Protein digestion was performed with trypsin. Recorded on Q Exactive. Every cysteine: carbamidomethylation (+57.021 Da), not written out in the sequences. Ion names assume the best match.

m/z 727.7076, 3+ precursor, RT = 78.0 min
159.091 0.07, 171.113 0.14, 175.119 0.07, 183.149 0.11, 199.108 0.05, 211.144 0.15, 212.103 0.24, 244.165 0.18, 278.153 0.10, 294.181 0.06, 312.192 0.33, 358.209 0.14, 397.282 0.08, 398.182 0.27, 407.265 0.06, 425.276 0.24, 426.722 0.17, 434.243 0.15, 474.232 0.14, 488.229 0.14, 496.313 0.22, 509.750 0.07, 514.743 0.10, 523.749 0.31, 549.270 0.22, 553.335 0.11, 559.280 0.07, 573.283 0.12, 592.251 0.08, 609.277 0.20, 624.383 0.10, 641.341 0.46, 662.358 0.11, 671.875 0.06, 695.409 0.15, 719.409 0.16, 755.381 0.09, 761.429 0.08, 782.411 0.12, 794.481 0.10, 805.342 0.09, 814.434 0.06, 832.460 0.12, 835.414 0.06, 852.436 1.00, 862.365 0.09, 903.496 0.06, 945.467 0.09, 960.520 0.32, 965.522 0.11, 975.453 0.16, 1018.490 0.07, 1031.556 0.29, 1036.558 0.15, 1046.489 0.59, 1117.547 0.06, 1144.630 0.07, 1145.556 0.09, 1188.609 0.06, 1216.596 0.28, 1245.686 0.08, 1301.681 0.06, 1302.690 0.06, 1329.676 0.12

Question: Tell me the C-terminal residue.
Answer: Lysine [K].

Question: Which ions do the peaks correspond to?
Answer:
  159.091 imm. W
  171.113 internal GL
  183.149 internal LP-CO
  211.144 internal LP
  212.103 internal PN
  244.165 y2
  358.209 y3
  398.182 internal NPW
  426.722 y7++
  488.229 b9++
  514.743 b10-H2O++
  523.749 b10++
  573.283 b11++
  609.277 internal PNPWN
  641.341 y5
  755.381 y6
  805.342 b7
  835.414 y7-NH3
  852.436 y7
  862.365 b8
  965.522 y8
  975.453 b9
  1018.490 a10
  1036.558 y9
  1046.489 b10
  1145.556 b11
  1216.596 b12
  1301.681 a13
  1302.690 a13 isotope
  1329.676 b13

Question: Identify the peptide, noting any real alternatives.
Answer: TYGRPDDGLAVALPNPWNPK 99%